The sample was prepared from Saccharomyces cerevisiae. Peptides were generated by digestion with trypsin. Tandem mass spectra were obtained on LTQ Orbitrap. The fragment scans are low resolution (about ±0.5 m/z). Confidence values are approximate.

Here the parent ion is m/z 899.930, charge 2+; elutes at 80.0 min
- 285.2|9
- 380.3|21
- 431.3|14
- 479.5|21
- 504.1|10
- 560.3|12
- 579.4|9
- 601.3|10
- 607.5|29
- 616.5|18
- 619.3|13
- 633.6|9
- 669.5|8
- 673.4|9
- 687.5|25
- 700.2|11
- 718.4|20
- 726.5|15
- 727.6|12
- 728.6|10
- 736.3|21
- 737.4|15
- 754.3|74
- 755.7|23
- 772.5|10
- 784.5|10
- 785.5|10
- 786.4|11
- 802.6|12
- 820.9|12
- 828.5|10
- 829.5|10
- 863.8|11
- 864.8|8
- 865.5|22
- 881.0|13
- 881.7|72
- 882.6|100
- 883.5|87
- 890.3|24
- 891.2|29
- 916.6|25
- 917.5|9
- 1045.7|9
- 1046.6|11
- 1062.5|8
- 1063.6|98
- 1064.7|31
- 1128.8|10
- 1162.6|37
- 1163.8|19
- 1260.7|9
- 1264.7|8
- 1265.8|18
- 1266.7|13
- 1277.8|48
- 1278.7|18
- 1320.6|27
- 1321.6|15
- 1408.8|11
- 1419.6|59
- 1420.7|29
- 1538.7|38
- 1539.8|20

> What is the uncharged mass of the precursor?
With 1.00728 as the proton mass, (m/z − 1.00728) × 2 = 1797.845 Da.

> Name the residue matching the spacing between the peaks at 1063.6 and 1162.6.
Gap 99.0: valine (V), residue mass 99.1.

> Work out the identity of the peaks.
{"380.3": "y3", "479.5": "y4", "616.5": "y5", "687.5": "y6", "802.6": "y7", "916.6": "y8", "1063.6": "y9", "1162.6": "y10", "1277.8": "y11", "1408.8": "y12", "755.7": "y13 2+", "820.9": "y14 2+", "736.3": "b7", "1320.6": "b12", "1419.6": "b13", "669.5": "y6-H2O", "784.5": "y7-H2O", "1046.6": "y9-NH3", "1260.7": "y11-NH3", "504.1": "b5-H2O", "619.3": "b6-H2O", "718.4": "b7-H2O", "865.5": "b8-H2O", "891.2": "parent-H2O 2+", "917.5": "y8 iso1", "1064.7": "y9 iso1", "1163.8": "y10 iso1", "1278.7": "y11 iso1", "1321.6": "b12 iso1", "1420.7": "b13 iso1"}

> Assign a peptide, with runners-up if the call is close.
GTMTMDVFNDAHVLNK[Label:13C(6)] (confident, 99%)

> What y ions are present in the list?
y3, y4, y5, y6, y7, y8, y9, y10, y11, y12, y13 and y14.